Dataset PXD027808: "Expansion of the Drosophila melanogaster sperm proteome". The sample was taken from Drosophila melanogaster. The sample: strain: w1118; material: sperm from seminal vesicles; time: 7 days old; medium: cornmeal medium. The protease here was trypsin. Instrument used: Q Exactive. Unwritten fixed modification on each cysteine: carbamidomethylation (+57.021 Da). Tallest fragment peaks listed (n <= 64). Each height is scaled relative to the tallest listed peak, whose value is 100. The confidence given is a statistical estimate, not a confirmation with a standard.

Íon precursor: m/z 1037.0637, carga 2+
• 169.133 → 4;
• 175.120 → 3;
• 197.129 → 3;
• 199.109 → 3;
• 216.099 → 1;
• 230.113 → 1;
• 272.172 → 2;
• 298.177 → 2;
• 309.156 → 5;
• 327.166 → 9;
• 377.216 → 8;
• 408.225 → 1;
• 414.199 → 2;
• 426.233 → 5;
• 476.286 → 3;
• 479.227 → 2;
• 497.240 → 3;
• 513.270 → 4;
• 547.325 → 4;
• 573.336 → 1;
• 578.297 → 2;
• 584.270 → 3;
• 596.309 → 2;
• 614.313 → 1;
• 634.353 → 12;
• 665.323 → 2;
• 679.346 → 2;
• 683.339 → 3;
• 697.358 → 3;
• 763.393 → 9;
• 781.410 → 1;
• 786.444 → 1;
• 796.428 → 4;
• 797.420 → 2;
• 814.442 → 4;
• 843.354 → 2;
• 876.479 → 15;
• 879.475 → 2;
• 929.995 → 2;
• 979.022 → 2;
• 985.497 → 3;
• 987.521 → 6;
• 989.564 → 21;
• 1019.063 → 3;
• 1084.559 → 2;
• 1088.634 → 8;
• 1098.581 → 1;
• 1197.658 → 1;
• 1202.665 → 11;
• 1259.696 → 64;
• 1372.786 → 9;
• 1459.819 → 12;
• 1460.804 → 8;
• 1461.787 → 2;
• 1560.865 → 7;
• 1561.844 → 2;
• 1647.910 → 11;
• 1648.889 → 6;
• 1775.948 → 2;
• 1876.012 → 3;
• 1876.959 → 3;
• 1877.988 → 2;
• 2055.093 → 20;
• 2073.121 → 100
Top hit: VPTQSTSIGNVILESAVTTR (prob. 99%)
Modifications: none
Chemical formula: C88H153N25O32
Calculated mass: 2072.1113 Da
Precursor error: +0.7 ppm
Bonds covered: 18 of 19
Protein: Terribly reduced optic lobes, isoform BD (trol, A0ACD4DAU3)
Taxon: Drosophila melanogaster
Precursor neutral mass: 2072.113 Da
Peak labels: a(2) at 169.13; y(1) at 175.12; b(2) at 197.13; int PT at 199.11; int QS at 216.10; int TQ at 230.11; b(3) at 298.18; int PTQ-H2O at 309.16; int PTQ at 327.17; y(3) at 377.22; b(4)-H2O at 408.23; int PTQS at 414.20; b(4) at 426.23; y(4) at 476.29; b(5) at 513.27; y(5) at 547.33; b(6)-H2O at 596.31; b(6) at 614.31; y(6) at 634.35; b(7)-H2O at 683.34; y(7) at 763.39; b(8)-H2O at 796.43; b(8) at 814.44; y(8) at 876.48; y(17)-H2O^2 at 879.48; y(18)-H2O^2 at 930.00; y(19)-NH3^2 at 979.02; b(10) at 985.50; y(19)^2 at 987.52; y(9) at 989.56; b(11) at 1084.56; y(10) at 1088.63; b(12) at 1197.66; y(11) at 1202.67; y(12) at 1259.70; y(13) at 1372.79; y(14) at 1459.82; y(15) at 1560.87; y(16) at 1647.91; y(17) at 1775.95; precursor at 2073.12